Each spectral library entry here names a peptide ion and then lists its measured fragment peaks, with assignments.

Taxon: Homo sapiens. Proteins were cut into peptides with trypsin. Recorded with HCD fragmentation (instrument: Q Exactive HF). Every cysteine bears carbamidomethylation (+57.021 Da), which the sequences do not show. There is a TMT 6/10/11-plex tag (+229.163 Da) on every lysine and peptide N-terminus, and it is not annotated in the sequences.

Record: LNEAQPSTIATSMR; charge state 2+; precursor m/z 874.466
110.072|4, 116.071|4, 143.082|4, 158.092|8 "y1-NH3+", 167.081|5, 173.150|7
175.119|30 "y1+", 176.160|5, 186.153|6, 188.160|8, 191.085|4, 229.167|4
230.170|100 "whole tag", 230.176|5, 244.093|6 "int(NE)", 248.181|3, 250.119|8, 268.129|20 "int(PST-H2O)"
286.140|6 "int(PST)", 289.133|8 "y2-NH3+", 306.159|6 "y2+", 315.130|5 "int(NEA)", 315.259|24 "a1+", 329.192|5
343.254|28 "b1+", 371.228|4, 376.165|5 "y3-NH3+", 393.191|6 "y3+", 429.302|5 "a2+", 457.297|24 "b2+"
477.212|4 "y4-NH3+", 494.240|5 "y4+", 553.299|4, 558.345|24 "a3+", 565.276|7 "y5+", 586.340|46 "b3+"
629.382|9 "a4+", 657.376|38 "b4+", 674.403|14, 678.360|4 "y6+", 757.440|15 "a5+", 785.435|69 "b5+"
865.460|4 "prec-H2O++", 865.950|4 "prec-NH3++", 919.466|5, 945.482|5 "y9-H2O+", 946.464|5 "y9-NH3+", 963.492|44 "y9+"
969.520|4 "b7+", 1052.557|8 "b8-H2O+", 1070.568|8 "b8+", 1074.524|4 "y10-NH3+", 1091.551|9 "y10+", 1162.588|22 "y11+"
1291.631|7 "y12+", 1388.652|5 "y13-NH3+", 1405.673|19 "y13+", 1518.758|6, 1572.773|6, 1575.782|6
1589.796|10, 1590.794|17, 1592.803|13, 1593.803|18
ID confidence: high, 99%

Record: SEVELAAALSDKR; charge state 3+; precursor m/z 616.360
110.072|11, 173.150|7, 175.119|32 "y1+", 185.128|5 "int(LA)", 186.153|7, 188.160|6
201.123|7 "int(LS)", 217.082|6, 229.118|5 "int(EV)", 230.170|65 "whole tag", 230.176|6, 248.181|4
266.692|96 "y2++", 289.207|5 "a1+", 317.202|13 "b1+", 357.224|4, 374.251|6, 375.249|4
376.252|6, 376.275|8, 377.261|7, 378.258|17, 384.296|7, 394.224|6
404.726|6, 418.250|8 "a2+", 429.742|9, 446.245|36 "b2+", 472.344|8, 497.380|5
515.350|13 "y2-NH3+", 517.318|9 "a3+", 532.377|39 "y2+", 545.313|32 "b3+", 587.362|7 "y9++", 630.378|5 "y3-NH3+"
646.361|12 "a4+", 651.882|7 "y10++", 674.356|100 "b4+", 674.401|7, 717.410|12 "y4-NH3+", 734.435|7 "y4+"
759.445|5 "a5+", 787.440|50 "b5+", 830.491|5 "y5-NH3+", 837.967|7, 844.972|12, 846.976|21
847.521|7 "y5+", 858.477|34 "b6+", 901.529|5 "y6-NH3+", 918.557|12 "y6+", 929.514|22 "b7+", 972.567|5 "y7-NH3+"
989.594|16 "y7+", 1000.551|15 "b8+", 1043.608|4 "y8-NH3+", 1060.631|19 "y8+", 1173.714|9 "y9+", 1302.759|5 "y10+"
1315.692|8 "b11+", 1520.807|5, 1533.815|4, 1538.836|7
ID confidence: high, 99%

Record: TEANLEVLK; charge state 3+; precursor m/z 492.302
110.072|4, 120.081|9, 136.076|11, 147.059|3, 155.118|2, 157.097|2
166.086|2, 173.150|3, 175.054|4, 175.119|2, 176.160|2, 183.113|8
185.127|2, 185.165|4, 188.160|2, 201.123|4, 211.108|2, 215.139|3 "int(LE-CO)"
230.170|31 "whole tag", 230.176|7, 243.134|3 "int(LE)", 245.183|2 "y2++", 247.197|2, 248.181|3
267.117|2, 287.191|2, 301.243|2, 303.223|2 "a1+", 329.238|2, 331.217|10 "b1+"
331.254|2, 359.249|2 "y1-NH3+", 370.167|2, 376.276|71 "y1+", 379.716|2, 384.296|9
398.224|2, 414.298|3, 432.266|6 "a2+", 442.250|2 "b2-H2O+", 460.260|39 "b2+", 489.360|60 "y2+"
499.324|4, 503.303|7 "a3+", 513.287|4 "b3-H2O+", 513.339|3, 531.298|35 "b3+", 543.377|2
561.331|1, 588.428|26 "y3+", 600.319|4, 617.346|19 "a4+", 627.331|2 "b4-H2O+", 628.312|2 "b4-NH3+"
645.340|100 "b4+", 646.388|4, 699.461|4 "y4-H2O+", 717.471|7 "y4+", 730.430|11 "a5+", 758.424|21 "b5+"
842.445|2, 859.472|5 "a6+", 870.441|4 "b6-NH3+", 887.467|15 "b6+"
ID confidence: high, 99%